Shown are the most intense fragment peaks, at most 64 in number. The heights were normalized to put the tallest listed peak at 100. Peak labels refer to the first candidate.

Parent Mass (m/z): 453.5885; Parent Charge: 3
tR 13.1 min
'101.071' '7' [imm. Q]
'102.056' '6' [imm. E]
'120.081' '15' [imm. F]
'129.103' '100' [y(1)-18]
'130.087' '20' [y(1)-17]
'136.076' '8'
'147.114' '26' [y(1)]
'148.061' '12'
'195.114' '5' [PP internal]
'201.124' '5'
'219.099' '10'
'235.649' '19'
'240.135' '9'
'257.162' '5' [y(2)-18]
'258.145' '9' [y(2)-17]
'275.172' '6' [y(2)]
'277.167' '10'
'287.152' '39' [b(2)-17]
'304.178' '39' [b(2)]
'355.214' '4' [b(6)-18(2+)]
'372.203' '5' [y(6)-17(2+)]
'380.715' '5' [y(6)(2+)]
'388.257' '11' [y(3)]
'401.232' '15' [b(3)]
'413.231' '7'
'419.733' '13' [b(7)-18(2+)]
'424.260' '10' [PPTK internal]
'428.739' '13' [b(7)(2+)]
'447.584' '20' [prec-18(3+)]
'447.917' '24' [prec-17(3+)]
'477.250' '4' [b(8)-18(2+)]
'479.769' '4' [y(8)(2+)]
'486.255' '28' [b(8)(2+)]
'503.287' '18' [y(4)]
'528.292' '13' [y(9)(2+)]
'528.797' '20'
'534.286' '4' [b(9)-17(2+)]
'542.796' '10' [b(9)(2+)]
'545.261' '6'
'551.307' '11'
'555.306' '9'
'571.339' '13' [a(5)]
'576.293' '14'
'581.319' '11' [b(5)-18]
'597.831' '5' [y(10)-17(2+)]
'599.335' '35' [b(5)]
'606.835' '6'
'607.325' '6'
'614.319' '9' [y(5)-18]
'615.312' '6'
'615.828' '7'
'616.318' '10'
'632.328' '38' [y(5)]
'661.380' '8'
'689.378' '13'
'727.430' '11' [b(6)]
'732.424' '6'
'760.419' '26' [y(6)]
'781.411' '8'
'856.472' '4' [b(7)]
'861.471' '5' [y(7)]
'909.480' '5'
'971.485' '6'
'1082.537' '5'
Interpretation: FRPPTKEDLQK
P(correct): 55%
Other possibilities: FRPPTEKDLQK (confidence 20%)
The peaks leave doubt about the order of one residue pair.

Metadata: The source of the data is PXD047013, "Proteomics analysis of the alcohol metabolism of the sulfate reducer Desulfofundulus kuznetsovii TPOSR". In terms of species, the sample is from Desulfofundulus sp. TPOSR. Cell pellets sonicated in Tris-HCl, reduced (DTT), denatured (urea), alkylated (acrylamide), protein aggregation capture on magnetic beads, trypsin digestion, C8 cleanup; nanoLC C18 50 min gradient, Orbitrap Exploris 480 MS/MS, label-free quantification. The sample: strain: TPOSR (DSM 110707); genome: GCF_011393055.1; material: cells; treatment: methanol (20 mM) as electron donor; time: mid-exponential phase. Proteolytic enzyme: trypsin. Tandem mass spectra were obtained on Orbitrap Exploris 480 by means of HCD fragmentation.